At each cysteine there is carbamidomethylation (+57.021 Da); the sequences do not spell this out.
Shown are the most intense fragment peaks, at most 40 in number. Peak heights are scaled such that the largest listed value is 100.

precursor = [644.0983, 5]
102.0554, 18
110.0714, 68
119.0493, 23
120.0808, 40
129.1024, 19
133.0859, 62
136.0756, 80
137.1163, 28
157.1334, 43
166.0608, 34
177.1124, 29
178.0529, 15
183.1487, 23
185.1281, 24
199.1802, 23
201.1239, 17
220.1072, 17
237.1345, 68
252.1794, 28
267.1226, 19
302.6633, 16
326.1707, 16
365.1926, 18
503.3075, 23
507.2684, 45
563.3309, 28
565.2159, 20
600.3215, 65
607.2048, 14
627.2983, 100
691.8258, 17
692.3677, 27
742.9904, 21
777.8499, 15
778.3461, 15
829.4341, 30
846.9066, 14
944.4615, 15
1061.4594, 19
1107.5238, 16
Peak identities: y(5) 563.3309, y(6) +E 692.3677, y(7) +H 829.4341, y(8) +D 944.4615, y(9) +Y 1107.5238, y(11) 2+ +FQ 691.8258, y(13) 2+ +GN(deam) 777.8499, y(19) 3+ 742.9904, b(2) +VH 237.1345, b(3) +Q 365.1926, b(5) +AA 507.2684, b(6) 2+ +P 302.6633, int. LS 201.1239, imm(E) 102.0554, imm(H) 110.0714, imm(F) 120.0808, imm(Y) 136.0756, y(13) 2+ isotope 778.3461
Interpretation: VHQAAPLSDAPHDDAHGN(deam)FQYDHEAFLGR
Estimated probability: 0.80
Other possibilities: VHQAAPLSDAPHDDAHGNFQ(deam)YDHEAFLGR (confidence 0.05)
Protein match: Reticulocalbin-3 (RCN3, Q96D15); Protein positions: 34-62; Organism: Homo sapiens; Precursor neutral mass: 3215.455 Da

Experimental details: The sample comes from Homo sapiens. Recorded for this sample: material: breast tumour tissue (FFPE) spiked with super-SILAC mix. Enzyme used for proteolysis: trypsin. Fragmentation was done with HCD.